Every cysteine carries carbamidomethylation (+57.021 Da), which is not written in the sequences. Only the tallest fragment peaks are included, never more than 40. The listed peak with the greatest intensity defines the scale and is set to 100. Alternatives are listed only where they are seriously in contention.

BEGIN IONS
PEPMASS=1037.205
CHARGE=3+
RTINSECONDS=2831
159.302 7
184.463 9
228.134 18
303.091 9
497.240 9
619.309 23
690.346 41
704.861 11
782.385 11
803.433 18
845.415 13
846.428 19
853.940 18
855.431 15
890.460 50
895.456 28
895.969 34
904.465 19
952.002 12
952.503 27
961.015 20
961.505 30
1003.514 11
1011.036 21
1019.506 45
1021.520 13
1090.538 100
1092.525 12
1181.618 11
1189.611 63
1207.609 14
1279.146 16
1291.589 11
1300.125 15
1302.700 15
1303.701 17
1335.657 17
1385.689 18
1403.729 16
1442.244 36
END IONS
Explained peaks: 619.309: y(5), 690.346: y(6), 803.433: y(7), 890.460: y(8), 1019.506: y(9), 1090.538: y(10), 1189.611: y(11), 1302.700: y(12), 1403.729: y(13), 961.505: y(26)^3, 228.134: b(2), 1181.618: b(10), 853.940: b(15)^2, 904.465: b(16)^2, 961.015: b(17)^2, 845.415: b(15)-NH3^2, 895.456: b(16)-H2O^2, 952.002: b(17)-H2O^2, 952.503: b(17)-NH3^2, 1303.701: y(12) isotope
Possible sequences:
1) VQLNVEEVRNPELDATLVAQ[Deamidated]SIADQ[Deamidated]ISR: high
Share of listed intensity explained: 66%
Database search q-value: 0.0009
From protein: Small ribosomal subunit protein uS3 (rpsC, A0A0D8FWT4)
Location: 99-126

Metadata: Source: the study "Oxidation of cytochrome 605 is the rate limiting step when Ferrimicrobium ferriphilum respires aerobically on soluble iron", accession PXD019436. Biological source: Ferrimicrobium acidiphilum DSM 19497. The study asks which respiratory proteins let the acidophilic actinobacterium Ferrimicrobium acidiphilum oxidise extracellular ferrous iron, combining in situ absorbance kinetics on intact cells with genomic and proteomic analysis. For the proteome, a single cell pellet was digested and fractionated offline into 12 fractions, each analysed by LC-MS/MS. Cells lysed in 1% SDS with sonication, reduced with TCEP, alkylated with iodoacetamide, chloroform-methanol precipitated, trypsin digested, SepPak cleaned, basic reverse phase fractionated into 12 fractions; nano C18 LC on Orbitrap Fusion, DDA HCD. The sample: strain: DSM 19497; material: cells. Proteins were digested with trypsin. Acquired on Orbitrap Fusion with HCD.